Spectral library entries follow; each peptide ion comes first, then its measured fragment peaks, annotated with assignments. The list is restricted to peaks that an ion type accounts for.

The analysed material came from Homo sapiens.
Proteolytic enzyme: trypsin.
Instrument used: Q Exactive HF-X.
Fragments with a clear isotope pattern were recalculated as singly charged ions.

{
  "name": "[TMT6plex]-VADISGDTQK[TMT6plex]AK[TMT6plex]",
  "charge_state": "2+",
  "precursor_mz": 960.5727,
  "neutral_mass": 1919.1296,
  "msms": [[230.171, 86, "intact tag"], [301.245, 31, "a1"], [329.240, 42, "b1"], [372.282, 4, "a2"], [376.277, 21, "y1"], [400.277, 17, "b2"], [447.314, 16, "y2"], [515.304, 100, "b3"], [628.388, 15, "b4"], [715.421, 11, "b5"], [804.573, 13, "y3"], [887.470, 28, "b7"], [932.631, 4, "y4"], [1033.680, 56, "y5"], [1116.577, 4, "b9"], [1205.728, 15, "y7"], [1292.761, 31, "y8"], [1473.836, 7, "b10"], [1474.837, 11, "b10 M+1"]]
}
Confidence: high

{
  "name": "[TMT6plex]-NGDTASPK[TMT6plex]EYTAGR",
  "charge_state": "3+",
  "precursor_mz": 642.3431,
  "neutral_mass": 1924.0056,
  "msms": [[112.087, 8, "immonium R-17"], [136.076, 7, "immonium Y"], [158.093, 9, "y1-17"], [175.119, 25, "y1"], [230.171, 100, "intact tag"], [344.214, 7, "b1"], [516.263, 28, "b3"], [567.289, 15, "y5"], [617.311, 9, "b4"], [688.347, 15, "b5"], [775.381, 13, "b6"], [1150.646, 18, "y8"], [1237.680, 7, "y9"], [1358.735, 17, "b9"], [1581.809, 7, "y13"]]
}
Confidence: high

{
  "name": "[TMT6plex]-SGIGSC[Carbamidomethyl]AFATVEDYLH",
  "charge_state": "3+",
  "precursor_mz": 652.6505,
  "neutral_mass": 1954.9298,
  "msms": [[102.055, 8, "immonium E"], [110.072, 31, "immonium H"], [120.081, 100, "immonium F"], [133.043, 18, "immonium C(cam)"], [136.076, 14, "immonium Y"], [156.077, 60, "y1"], [173.129, 12, "internal-TV-28"], [201.124, 8, "internal-TV"], [230.171, 79, "intact tag"], [245.078, 7, "internal-ED"], [269.162, 15, "y2"], [344.146, 7, "internal-VED"], [374.224, 15, "b2"], [459.314, 6, "a3"], [487.309, 23, "b3"], [544.331, 27, "b4"], [613.353, 17, "b5-18"], [631.363, 14, "b5"], [763.399, 11, "a6"], [791.394, 19, "b6"], [834.436, 8, "a7"], [862.432, 24, "b7"]]
}
Confidence: high

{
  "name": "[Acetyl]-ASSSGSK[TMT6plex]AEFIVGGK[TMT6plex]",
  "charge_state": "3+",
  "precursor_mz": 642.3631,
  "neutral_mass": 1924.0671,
  "msms": [[114.055, 4, "b1"], [120.081, 27, "immonium F"], [183.077, 6, "b2-18"], [201.088, 12, "b2"], [230.171, 45, "intact tag"], [270.109, 20, "b3-18"], [288.120, 4, "b3"], [357.141, 10, "b4-18"], [376.277, 13, "y1"], [433.298, 24, "y2"], [484.310, 6, "internal-GSK[TMT6plex]-18"], [490.320, 100, "y3"], [502.321, 4, "internal-GSK[TMT6plex]"], [558.346, 4, "internal-K[TMT6plex]AE"], [573.357, 4, "internal-GSK[TMT6plex]A"], [589.389, 53, "y4"], [702.473, 9, "y5"], [849.542, 6, "y6"], [858.454, 6, "b7-18"], [876.465, 8, "b7"], [947.502, 8, "b8"], [1048.551, 4, "a9"], [1058.535, 4, "b9-18"], [1076.546, 24, "b9"], [1195.621, 6, "a10"], [1223.614, 14, "b10"]]
}
Confidence: high